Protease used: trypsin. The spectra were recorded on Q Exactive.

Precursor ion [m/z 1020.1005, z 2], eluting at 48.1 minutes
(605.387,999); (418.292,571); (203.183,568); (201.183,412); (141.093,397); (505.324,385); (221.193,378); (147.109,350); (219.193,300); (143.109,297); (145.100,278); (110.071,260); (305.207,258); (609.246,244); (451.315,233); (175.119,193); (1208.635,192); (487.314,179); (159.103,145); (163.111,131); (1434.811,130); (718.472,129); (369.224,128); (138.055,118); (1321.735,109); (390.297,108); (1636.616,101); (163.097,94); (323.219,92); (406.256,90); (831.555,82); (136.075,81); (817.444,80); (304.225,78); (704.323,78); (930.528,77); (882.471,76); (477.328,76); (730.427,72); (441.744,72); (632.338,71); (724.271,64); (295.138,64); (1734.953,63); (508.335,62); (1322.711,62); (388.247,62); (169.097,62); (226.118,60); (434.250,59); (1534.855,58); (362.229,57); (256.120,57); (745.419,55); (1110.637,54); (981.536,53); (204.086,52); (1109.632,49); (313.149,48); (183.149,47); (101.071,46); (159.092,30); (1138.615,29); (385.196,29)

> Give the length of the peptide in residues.
The peptide is 13 residues long.

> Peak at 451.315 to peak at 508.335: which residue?
A residue mass of 57.021, that of glycine (G), matches the observed gap of 57.020.

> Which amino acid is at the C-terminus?
K (lysine).

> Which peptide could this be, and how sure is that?
(itraq8)-LSPQSIYN(deam)LLPGK(itraq8), probability 98%

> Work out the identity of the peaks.
y1 +K(itraq8) 451.315; y2 +G 508.335; y3 +P 605.387; y4 +L 718.472; y5 +L 831.555; y7 +YN(deam) 1109.632; y11 1534.855; b1 +(itraq8)-L 418.292; b2 +S 505.324; b4 +PQ 730.427; b8 1208.635; b9 +L 1321.735; b10 +L 1434.811; b2-H2O 487.314; a1 390.297; a2 477.328; int SPQ-H2O 295.138; int SPQ 313.149; int PQSIYN(deam) 704.323; Q immonium 101.071; Y immonium 136.075; y7 isotope 1110.637